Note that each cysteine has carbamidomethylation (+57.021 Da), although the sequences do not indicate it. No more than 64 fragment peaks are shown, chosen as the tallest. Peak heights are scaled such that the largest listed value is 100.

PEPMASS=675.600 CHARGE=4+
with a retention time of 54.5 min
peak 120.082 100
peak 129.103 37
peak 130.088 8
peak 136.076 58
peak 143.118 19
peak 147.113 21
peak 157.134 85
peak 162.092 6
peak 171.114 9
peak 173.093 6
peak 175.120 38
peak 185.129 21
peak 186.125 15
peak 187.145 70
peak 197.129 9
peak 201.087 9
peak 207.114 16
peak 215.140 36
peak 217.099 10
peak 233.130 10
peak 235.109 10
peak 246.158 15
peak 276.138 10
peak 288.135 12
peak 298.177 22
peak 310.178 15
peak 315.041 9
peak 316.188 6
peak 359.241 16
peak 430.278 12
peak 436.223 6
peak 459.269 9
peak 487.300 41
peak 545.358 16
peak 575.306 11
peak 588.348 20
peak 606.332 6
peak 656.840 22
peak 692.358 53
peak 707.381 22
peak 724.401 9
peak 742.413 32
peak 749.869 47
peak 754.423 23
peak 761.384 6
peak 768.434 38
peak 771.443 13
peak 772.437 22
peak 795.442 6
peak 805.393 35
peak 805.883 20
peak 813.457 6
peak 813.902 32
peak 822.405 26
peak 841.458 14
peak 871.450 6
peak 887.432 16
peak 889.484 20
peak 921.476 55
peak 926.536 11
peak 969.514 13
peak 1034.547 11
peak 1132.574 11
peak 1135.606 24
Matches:
  ALGKKAEDLFQDAYYQSPETRLR [near certain]
Molecular formula: C120H187N33O38 | Intensity explained: 55% | Backbone bonds with an ion: 12 of 22 | Protein: Probable bifunctional dTTP/UTP pyrophosphatase/methyltransferase protein (ASMTL, O95671) | Organism: Homo sapiens | Neutral mass: 2698.371 Da | Stretches of unproven order: A1-L2, G3-D8, Y15-Q16, P18-E19, T20-L22
Labelled peaks: {"175.120": "y1+", "545.358": "y4+", "771.443": "y6+", "575.306": "y9++", "656.840": "y10++", "692.358": "y11++", "749.869": "y12++", "813.902": "y13++", "887.432": "y14++", "185.129": "b2+", "813.457": "b8+", "926.536": "b9+", "921.476": "b16++", "754.423": "y6-NH3+", "841.458": "y7-NH3+", "969.514": "y8-NH3+", "1132.574": "y9-NH3+", "805.393": "y13-NH3++", "795.442": "b8-H2O+", "157.134": "a2+", "143.118": "int(LG-CO)", "171.114": "int(LG)", "173.093": "int(AE-CO)", "186.125": "int(GK)", "201.087": "int(AE)", "207.114": "int(AY-CO)", "235.109": "int(AY)", "276.138": "int(FQ)", "120.082": "imm(F)", "136.076": "imm(Y)"}

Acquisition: This one is from Homo sapiens. Digestion: trypsin. The experiment used HCD for fragmentation.